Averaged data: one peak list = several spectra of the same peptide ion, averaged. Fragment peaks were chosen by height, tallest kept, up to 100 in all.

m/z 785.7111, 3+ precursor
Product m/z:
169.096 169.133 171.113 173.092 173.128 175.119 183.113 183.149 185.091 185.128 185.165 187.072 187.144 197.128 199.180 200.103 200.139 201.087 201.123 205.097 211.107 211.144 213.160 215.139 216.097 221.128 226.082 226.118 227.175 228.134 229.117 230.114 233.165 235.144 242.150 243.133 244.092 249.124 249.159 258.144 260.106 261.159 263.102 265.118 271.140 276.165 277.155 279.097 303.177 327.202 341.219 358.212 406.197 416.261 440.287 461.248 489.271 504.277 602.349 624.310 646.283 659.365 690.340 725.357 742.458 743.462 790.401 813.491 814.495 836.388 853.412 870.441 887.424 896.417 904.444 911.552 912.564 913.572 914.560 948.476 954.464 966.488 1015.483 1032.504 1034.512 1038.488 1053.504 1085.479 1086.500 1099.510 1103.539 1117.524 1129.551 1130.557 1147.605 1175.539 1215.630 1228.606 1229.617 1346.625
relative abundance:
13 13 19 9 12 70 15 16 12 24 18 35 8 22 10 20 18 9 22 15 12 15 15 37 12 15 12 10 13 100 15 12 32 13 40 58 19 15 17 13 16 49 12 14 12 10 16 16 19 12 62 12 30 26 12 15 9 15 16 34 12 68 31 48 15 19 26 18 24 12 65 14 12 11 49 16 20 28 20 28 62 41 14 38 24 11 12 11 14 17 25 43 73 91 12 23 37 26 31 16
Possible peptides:
1. IEYVGNGYINEAQNMGWLQR [very strong, 99%]
Theoretical neutral mass: 2354.1114 Da
Matched intensity: 21%
Order taken from the database: I1-E2, V4-Y8, N10-E11, G16-W17
Peak labels:
y1: 175.12
y5: 659.37
b2: 243.13
y7: 904.44
y8: 1032.50
a2: 215.14
b3: 406.20
y6: 790.40
y3: 416.26
y9: 1103.54
y2: 303.18
y11: 1346.63
y8-17: 1015.48
y7-17: 887.42
VGN internal: 271.14
b8: 896.42

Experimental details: Source organism: Escherichia coli. Tandem mass spectra were obtained by HCD.